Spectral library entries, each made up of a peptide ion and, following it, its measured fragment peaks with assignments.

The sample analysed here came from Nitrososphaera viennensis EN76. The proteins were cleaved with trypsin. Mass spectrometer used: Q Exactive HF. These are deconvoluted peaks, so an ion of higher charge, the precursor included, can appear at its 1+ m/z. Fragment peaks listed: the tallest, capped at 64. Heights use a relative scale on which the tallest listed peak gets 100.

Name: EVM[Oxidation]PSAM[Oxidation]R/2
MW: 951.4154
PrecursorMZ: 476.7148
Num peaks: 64
70.01 3
70.07 11 imm. P
72.08 8 imm. V
74.82 4
85.93 3
87.08 3
88.04 4
89.62 3
91.06 11
102.25 3
110.07 6
119.30 3
127.54 4
129.10 12
131.72 4
147.11 6
149.03 5
158.09 3 y(1)-NH3
158.96 21
166.09 5
166.11 3
175.12 11 y(1)
181.10 4
183.11 8
201.12 24 a(2)
205.04 6
209.93 11
229.12 12 b(2)
239.09 6
245.10 6
247.11 4
266.15 5
275.11 5
288.58 4
289.14 11 y(5)++
289.16 15
294.14 14
295.10 4
298.66 4
329.19 4 y(3)-CH4SO
330.66 14 y(6)-CH4SO++
350.78 3
356.99 4
358.14 36 b(3)-H2O
362.66 8 y(6)++
376.15 5 b(3)
380.85 9
382.89 7
382.92 5
399.54 4
403.71 13
413.20 7
435.71 10
440.83 11
444.20 22
457.70 5
467.70 6
480.22 10 y(4)
495.83 4
513.28 88 y(5)-CH4SO
577.27 100 y(5)
660.31 13 y(6)-CH4SO
830.39 5
912.41 17
Posterior probability: 0.98

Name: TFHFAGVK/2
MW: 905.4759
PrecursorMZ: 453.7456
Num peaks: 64
70.07 13
72.08 34 imm. V
74.06 13 a(1)
84.08 23 imm. K-NH3
86.10 21
88.04 4
101.07 8
102.06 2
110.07 39 imm. H
112.09 3
120.08 21 imm. F
129.10 26 y(1)-H2O
130.09 23 y(1)-NH3
136.08 4
138.07 3
141.07 3
143.12 3
147.11 31 y(1)
158.96 30
173.13 11
175.12 10
177.10 9
187.11 4
191.12 5 internal FA-CO
200.14 5
201.12 7
210.22 6
219.11 5 internal FA
219.15 3
221.13 78 a(2)
246.18 3 y(2)
249.12 6 b(2)
257.14 8 internal FH-CO
276.13 6 internal FAG
285.13 19 internal FH
303.20 5 y(3)
317.90 7
324.14 4
339.88 10
347.21 6
356.89 5
357.89 18
360.91 5
368.17 5 b(3)-H2O
374.24 16 y(4)
375.90 15
375.93 4
378.92 3
386.18 10 b(3)
412.19 3
413.19 6 internal HFAG
444.74 3 p-H2O++
484.27 10
512.26 10
521.31 38 y(5)
608.31 7
639.35 4
658.37 100 y(6)
661.31 8 b(6)
707.38 9
738.43 3
760.38 2 b(7)
770.71 3
805.43 15 y(7)
Posterior probability: 0.99

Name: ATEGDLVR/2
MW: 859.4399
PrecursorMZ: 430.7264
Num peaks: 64
60.04 5
72.08 53 imm. V
73.05 11
74.06 7 imm. T
75.00 6
84.04 3 imm. E-H2O
84.08 6
86.10 28 imm. L/I
91.06 56
92.06 5
93.05 3
98.98 100
100.08 11
102.06 10 imm. E
110.06 3
110.07 3
116.99 4
127.09 6
129.10 4
131.08 4
145.10 25 a(2)
149.04 7
155.08 11 b(2)-H2O
158.96 8
159.08 3
167.06 29
168.06 5
169.05 4
173.09 17 b(2)
175.12 14 y(1)
203.10 7
208.95 44
210.95 22
213.09 3
225.04 4
231.10 5
246.16 5
274.19 7 y(2)
286.14 3
318.92 3
320.92 8
341.02 4
342.01 17
343.99 4
344.98 14
359.03 40
360.03 88
361.03 93
387.27 13 y(3)
415.04 6
485.25 6
502.30 5 y(4)
503.26 12
559.32 42 y(5)
573.34 3
616.34 3
670.35 6 y(6)-H2O
673.36 6
688.36 45 y(6)
701.39 3
732.40 9
742.38 24
760.39 10
789.41 4 y(7)
Posterior probability: 0.99

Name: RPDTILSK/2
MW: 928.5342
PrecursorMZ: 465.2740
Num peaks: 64
70.07 10 imm. P
72.08 5
74.06 9 imm. T
84.04 3
84.08 18 imm. K-NH3
86.10 39 imm. L/I
91.06 3
101.07 2
101.11 2 imm. K
110.07 5
112.09 4 imm. R-NH3
129.10 23 y(1)-H2O
130.08 2
130.09 14 y(1)-NH3
136.08 6
147.11 23 y(1)
157.11 3
157.13 3
158.96 11
175.12 6
185.09 3
187.14 3
199.11 2
203.10 2
210.50 5
210.51 3
216.13 8 y(2)-H2O
217.12 2 y(2)-NH3
223.06 3
234.14 27 y(2)
254.16 2 b(2)
278.17 3
347.23 7 y(3)
361.03 8
362.02 15
369.19 9 b(3)
371.84 3
373.18 2
388.15 5
406.18 3
417.18 5
418.16 3
428.85 3
432.09 6
470.23 9 b(4)
555.32 4 a(5)
565.31 2 b(5)-H2O
575.24 2
583.32 27 b(5)
651.38 2
668.41 11 a(6)
696.40 28 b(6)
717.39 3
728.36 3
755.44 5 a(7)
765.42 2 b(7)-H2O
773.44 2 y(7)
783.44 14 b(7)
801.45 3
818.44 3
865.54 18
870.49 2
911.53 12
929.54 100 p
Posterior probability: 0.99